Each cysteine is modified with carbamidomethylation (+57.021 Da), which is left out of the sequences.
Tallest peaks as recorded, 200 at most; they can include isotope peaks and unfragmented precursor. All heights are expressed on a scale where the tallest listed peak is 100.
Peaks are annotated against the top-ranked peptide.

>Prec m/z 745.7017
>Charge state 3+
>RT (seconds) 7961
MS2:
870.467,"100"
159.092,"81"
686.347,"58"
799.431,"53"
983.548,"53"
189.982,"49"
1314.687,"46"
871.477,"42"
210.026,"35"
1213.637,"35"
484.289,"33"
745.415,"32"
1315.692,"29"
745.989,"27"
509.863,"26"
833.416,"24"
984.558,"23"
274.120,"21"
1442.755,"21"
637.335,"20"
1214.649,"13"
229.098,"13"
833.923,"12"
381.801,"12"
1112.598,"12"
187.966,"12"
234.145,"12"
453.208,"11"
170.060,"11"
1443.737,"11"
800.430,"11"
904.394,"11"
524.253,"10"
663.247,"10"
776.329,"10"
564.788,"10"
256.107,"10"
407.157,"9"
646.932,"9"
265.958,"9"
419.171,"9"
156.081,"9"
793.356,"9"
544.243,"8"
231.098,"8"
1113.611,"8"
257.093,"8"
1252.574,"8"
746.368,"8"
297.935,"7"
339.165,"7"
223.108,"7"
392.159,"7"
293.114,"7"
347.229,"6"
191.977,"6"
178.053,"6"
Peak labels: y2 (234.145), y3 (347.229), y4 (484.289), y6 (686.347), y7 (799.431), y8 (870.467), y9 (983.548), y10 (1112.598), y11 (1213.637), y12 (1314.687), y13 (1442.755), b2 (274.120), b6 (793.356), b2-H2O (256.107), b3-H2O (419.171), b5-NH3 (663.247), b6-NH3 (776.329), b7-NH3 (904.394), TE internal (231.098), YE internal (293.114), YEN internal (407.157), LSDH internal (453.208), Imm-W (159.092), y7 M+1 (800.430), y8 M+1 (871.477), y9 M+1 (984.558), y10 M+1 (1113.611), y11 M+1 (1214.649), y12 M+1 (1315.692)
Match: WSYENLQTTEIALSDHISK
Confidence in the match: confident
Next best: nothing close
PTMs: none; Elemental formula: C99H151N25O34; Error: -1.0 ppm; Explained intensity: 65%; Bond coverage: 12 of 18; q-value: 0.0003; Residues whose order the peaks leave open: W1-S2, Y3-L6, S14-D15, S18-K19

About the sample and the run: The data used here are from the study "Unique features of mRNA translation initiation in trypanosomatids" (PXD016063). Organisms in this study: Leishmania tarentolae and Trypanosoma cruzi strain CL Brener. Enzymatic digestion was performed using trypsin. The experiment used Q Exactive as its mass spectrometer.